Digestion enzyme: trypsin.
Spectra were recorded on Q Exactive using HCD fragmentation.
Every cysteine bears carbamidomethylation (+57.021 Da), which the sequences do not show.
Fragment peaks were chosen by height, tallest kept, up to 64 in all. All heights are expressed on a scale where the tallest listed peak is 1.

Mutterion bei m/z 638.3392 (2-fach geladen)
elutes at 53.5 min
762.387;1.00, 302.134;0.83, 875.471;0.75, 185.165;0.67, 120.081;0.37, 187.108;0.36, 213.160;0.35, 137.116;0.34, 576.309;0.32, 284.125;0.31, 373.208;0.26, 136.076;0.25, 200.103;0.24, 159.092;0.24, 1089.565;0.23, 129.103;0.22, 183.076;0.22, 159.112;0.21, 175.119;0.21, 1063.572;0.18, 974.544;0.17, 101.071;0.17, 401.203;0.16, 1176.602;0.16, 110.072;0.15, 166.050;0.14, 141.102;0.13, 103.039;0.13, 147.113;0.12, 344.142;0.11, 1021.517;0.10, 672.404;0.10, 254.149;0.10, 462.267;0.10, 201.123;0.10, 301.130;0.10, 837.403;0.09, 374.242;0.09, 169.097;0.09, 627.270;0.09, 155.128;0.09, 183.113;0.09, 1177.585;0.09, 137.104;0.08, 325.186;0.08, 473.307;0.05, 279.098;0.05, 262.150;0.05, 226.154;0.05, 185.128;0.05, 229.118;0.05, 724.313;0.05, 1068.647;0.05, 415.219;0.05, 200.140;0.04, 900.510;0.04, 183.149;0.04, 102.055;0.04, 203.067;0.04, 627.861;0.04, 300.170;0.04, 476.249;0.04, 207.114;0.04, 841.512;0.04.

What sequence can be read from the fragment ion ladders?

For the precursor at m/z 638.3392 in charge state 2+, the neutral mass is 1274.664 Da.

y series, C-terminal end first, starting from the mass of water plus a proton (19.018):
y1 175.119: +156.101 = R
y2 262.150: +87.031 = S
y4 462.267: +200.117 = a gap that could be L/I + S, or T + V
y5 576.309: +114.042 = N
y6 762.387: +186.078 = W
y7 875.471: +113.084 = L/I
y8 974.544: +99.073 = V
y9 1089.565: +115.021 = D
y10 1176.602: +87.037 = S
Interval from the last y ion to the full peptide (MH+): 99.07 = V

b series, read from the N-terminus, beginning at a proton (1.007):
b2 187.108: +186.101 = a gap that could be S + V
b3 302.134: +115.026 = D
b4 401.203: +99.069 = V

What the steps support is VSDVLWN{200.117}SR; they leave the rest open. Any L could be I.

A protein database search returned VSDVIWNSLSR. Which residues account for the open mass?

200.117 = SL (calculated 200.116)
Its calculated mass is 1274.662 Da, and the precursor gives 1274.664.

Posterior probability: 0.99
Assigned peaks:
175.119 y1
262.150 y2
462.267 y4
576.309 y5
762.387 y6
875.471 y7
974.544 y8
1089.565 y9
1176.602 y10
187.108 b2
302.134 b3
401.203 b4
169.097 b2-18
284.125 b3-18
159.112 a2
373.208 a4
183.113 internal-SL-18
185.165 internal-VI-28
201.123 internal-SL
203.067 internal-SD
213.160 internal-VI
300.170 internal-IW
301.130 internal-WN
415.219 internal-SDVI
159.092 immonium W